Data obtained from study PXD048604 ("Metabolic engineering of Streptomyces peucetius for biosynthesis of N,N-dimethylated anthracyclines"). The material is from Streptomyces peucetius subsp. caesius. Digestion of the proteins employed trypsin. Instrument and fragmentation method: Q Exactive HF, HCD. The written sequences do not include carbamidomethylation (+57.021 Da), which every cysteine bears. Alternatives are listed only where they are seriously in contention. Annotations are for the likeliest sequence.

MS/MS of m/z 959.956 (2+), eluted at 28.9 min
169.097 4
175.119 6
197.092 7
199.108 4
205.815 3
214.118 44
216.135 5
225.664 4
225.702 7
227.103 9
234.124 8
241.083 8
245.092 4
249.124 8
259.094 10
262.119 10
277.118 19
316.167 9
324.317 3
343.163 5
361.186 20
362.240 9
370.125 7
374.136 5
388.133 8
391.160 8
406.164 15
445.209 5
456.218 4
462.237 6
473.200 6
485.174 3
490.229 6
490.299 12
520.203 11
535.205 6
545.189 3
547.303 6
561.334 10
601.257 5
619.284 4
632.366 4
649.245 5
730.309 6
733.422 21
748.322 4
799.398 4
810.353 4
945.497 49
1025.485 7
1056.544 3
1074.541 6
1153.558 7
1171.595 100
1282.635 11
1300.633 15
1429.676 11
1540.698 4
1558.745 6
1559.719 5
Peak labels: y12 (1171.60), y10 (945.50), b2 (214.12), y8 (733.42), b3 (361.19), FE internal (277.12), y13 (1300.63), y5 (490.30), y14 (1429.68), NFEE internal (520.20), y13-H2O (1282.64), EE internal (259.09), NF internal (262.12), y6 (561.33), EP internal (227.10), y3 (362.24), EE-H2O internal (241.08), FE-CO internal (249.12), NFE internal (391.16), NF-CO internal (234.12), EEE internal (388.13), b2-NH3 (197.09), EEE-H2O internal (370.13), b4 (490.23), FEEE internal (535.21), y11 (1074.54), b4-NH3 (473.20), a4 (462.24), b6-H2O (730.31), SK internal (216.14), b5-H2O (601.26), y7 (632.37), y15-H2O (1540.70), b6 (748.32), EP-CO internal (199.11), y11-H2O (1056.54)
ID: VNFEEEPEPDTAAGASKK (99%)
Share of listed intensity explained: 79%
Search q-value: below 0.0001
Measured neutral mass: 1917.897 Da
Order not shown by the fragments: V1-N2, P9-D10, G14-A15, S16-K18